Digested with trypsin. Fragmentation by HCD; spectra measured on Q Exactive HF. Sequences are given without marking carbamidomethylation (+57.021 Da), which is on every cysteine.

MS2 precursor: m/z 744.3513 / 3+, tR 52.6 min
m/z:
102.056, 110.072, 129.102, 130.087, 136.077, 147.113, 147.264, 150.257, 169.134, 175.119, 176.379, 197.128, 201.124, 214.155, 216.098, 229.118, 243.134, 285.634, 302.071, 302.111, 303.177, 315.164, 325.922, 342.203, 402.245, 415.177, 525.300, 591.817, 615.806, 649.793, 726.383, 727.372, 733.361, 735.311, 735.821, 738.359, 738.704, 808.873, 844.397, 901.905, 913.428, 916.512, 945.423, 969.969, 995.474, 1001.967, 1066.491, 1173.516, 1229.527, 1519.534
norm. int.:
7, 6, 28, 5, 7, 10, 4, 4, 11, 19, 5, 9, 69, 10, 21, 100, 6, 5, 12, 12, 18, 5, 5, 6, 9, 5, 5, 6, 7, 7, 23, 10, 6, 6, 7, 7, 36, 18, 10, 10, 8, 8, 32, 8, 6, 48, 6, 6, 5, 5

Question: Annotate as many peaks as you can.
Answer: 147.113 (y1 +K), 525.300 (y4 +KYS), 727.372 (y6 +SD), 615.806 (y10(2+)), 808.873 (y14(2+)), 844.397 (y15(2+) +A), 901.905 (y16(2+) +D), 945.423 (y17(2+) +S), 1001.967 (y18(2+) +L), 1066.491 (y19(2+) +E), 229.118 (b2 +VE), 342.203 (b3 +L), 129.102 (y1-H2O), 130.087 (y1-NH3), 913.428 (y17-CH4SO(2+)), 969.969 (y18-CH4SO(2+)), 201.124 (a2), 243.134 (internal EL), 102.056 (Imm-E), 136.077 (Imm-Y)

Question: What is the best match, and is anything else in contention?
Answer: VELSDAGEAEKLM[+15.9949]DSDKYSK (99%)

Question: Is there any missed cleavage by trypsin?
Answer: missed=2; after K11 and K17.

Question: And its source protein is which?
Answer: Glycine cleavage system H protein 2, mitochondrial (GDH2, O82179), residues 128 to 147.

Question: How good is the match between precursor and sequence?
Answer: +0.4 ppm, based on a calculated m/z of 744.3510.

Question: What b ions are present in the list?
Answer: b2 and b3.